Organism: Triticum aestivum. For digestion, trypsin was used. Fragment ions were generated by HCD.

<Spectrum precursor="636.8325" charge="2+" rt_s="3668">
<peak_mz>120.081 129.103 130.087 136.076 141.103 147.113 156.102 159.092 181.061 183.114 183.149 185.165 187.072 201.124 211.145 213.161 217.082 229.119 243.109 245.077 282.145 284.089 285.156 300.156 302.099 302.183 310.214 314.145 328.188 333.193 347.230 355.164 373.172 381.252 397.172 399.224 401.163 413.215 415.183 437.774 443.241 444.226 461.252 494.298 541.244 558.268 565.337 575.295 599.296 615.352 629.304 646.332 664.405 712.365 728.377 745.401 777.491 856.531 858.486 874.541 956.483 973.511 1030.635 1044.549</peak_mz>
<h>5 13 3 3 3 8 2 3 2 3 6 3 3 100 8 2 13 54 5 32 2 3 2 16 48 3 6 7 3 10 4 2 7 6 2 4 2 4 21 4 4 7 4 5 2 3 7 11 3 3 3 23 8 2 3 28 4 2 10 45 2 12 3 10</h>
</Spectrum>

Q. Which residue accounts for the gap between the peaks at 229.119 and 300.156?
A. gap=71.037; residue=alanine (A); residue mass=71.037

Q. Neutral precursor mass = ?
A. The calculation (m/z − 1.00728) × 2 returns 1271.650 Da.

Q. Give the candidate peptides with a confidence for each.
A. DLADIVANQWK - 0.99

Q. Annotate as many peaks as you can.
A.
* 147.113 = y1
* 333.193 = y2
* 461.252 = y3
* 575.295 = y4
* 646.332 = y5
* 745.401 = y6
* 858.486 = y7
* 973.511 = y8
* 1044.549 = y9
* 229.119 = b2
* 300.156 = b3
* 415.183 = b4
* 129.103 = y1-H2O
* 130.087 = y1-NH3
* 443.241 = y3-H2O
* 444.226 = y3-NH3
* 558.268 = y4-NH3
* 629.304 = y5-NH3
* 728.377 = y6-NH3
* 956.483 = y8-NH3
* 282.145 = b3-H2O
* 397.172 = b4-H2O
* 201.124 = a2
* 185.165 = int IV-CO
* 187.072 = int AD
* 213.161 = int IV
* 243.109 = int NQ
* 285.156 = int VAN
* 314.145 = int ANQ
* 328.188 = int DIV
* 399.224 = int ADIV
* 413.215 = int VANQ
* 159.092 = imm(W)

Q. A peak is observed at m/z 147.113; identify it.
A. For m/z 147.113, the assignment is y1: the last residue (K), charge 1+.

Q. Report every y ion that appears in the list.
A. y1, y2, y3, y4, y5, y6, y7, y8 and y9.

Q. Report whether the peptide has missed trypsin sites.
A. Missed cleavages: none.